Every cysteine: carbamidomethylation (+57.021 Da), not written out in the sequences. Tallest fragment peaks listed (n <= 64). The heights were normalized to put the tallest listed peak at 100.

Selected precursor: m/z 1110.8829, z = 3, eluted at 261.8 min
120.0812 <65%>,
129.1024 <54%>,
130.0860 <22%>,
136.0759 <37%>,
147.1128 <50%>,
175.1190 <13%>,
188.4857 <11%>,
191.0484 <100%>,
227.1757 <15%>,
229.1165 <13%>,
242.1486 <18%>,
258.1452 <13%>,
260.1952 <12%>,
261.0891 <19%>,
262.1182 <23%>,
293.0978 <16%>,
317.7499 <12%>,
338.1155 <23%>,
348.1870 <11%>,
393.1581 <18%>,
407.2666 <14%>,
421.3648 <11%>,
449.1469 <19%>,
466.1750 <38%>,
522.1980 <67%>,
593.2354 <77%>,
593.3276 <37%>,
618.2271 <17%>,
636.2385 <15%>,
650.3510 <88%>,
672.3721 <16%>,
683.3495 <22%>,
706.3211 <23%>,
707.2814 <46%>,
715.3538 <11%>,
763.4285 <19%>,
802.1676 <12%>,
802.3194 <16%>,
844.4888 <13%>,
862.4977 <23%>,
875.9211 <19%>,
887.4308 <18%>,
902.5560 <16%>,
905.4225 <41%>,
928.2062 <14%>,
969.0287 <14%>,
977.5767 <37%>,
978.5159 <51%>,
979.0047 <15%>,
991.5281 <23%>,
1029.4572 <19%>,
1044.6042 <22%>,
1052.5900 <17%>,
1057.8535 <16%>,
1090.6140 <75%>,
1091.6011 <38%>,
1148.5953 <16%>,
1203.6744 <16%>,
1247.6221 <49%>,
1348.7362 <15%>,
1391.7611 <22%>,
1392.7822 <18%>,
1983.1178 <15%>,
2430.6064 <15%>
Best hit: [Carbamyl]-M[Oxidation]FQSTAGSGGVQEDALMAVSTLVEVLGGEFLK (probable)
Precursor mass error: +3.3 ppm | Species: Homo sapiens | Precursor neutral mass: 3329.627 Da
Fragment matches:
147.11	y1
260.20	y2
407.27	y3
593.33	y5
650.35	y6
763.43	y7
862.50	y8
991.53	y9
1090.61	y10
1203.67	y11
1391.76	y13
191.05	b1
338.12	b2
466.18	b3
129.10	y1-H2O
130.09	y1-NH3
844.49	y8-H2O
449.15	b3-NH3
636.24	b5-H2O
707.28	b6-H2O
229.12	int(VE)
258.15	int(AVS)
120.08	imm(F)

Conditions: Derived from Homo sapiens. The sample: material: cell line; strain: SNU119. The proteins had been digested by trypsin. Ions fragmented via HCD.